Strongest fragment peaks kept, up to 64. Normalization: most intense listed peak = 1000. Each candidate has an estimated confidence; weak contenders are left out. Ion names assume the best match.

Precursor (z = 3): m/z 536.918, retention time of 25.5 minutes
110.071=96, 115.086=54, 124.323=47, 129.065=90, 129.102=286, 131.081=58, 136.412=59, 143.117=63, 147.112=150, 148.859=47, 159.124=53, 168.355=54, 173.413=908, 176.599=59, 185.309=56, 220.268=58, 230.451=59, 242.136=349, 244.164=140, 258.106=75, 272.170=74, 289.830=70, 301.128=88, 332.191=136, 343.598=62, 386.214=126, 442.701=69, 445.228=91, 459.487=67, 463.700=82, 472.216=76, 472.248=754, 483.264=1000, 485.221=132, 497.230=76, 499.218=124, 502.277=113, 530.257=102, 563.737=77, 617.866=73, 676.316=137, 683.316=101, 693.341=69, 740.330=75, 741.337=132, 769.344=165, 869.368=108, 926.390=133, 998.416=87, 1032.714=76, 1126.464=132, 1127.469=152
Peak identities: [(386.214, "y4"), (483.264, "y5 +P"), (242.136, "y5^2+"), (676.316, "y14^2+"), (769.344, "y16^2+ +GE"), (129.065, "b2 +AG"), (258.106, "b3 +E"), (683.316, "b7"), (740.330, "b8 +G"), (869.368, "b9 +E"), (926.390, "b10 +G"), (463.700, "b10^2+"), (499.218, "b11^2+ +A"), (1126.464, "b12 +E"), (563.737, "b12^2+"), (1127.469, "b12 isotope")]
Peptide: AGEGRPN(deam)GEGAEPGPGR, 90%
Mods: deamidation on N7
Molecular formula: C64H101N23O26
Calculated mass: 1607.7288 Da
Bond coverage: 10 of 16
Protein match: Zinc finger protein 219 (ZNF219, Q9P2Y4)
Position in protein: 386-402
Species: Homo sapiens
Measured neutral mass: 1607.732 Da
Order taken from the database: G4-N7, G14-R17

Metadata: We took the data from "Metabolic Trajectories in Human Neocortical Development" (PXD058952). The biological material was derived from Homo sapiens. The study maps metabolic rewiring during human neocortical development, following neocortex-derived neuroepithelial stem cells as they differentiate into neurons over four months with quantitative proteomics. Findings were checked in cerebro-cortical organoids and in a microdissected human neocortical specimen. The proteins had been digested by trypsin. Instrument: Orbitrap Fusion (fragmentation by HCD).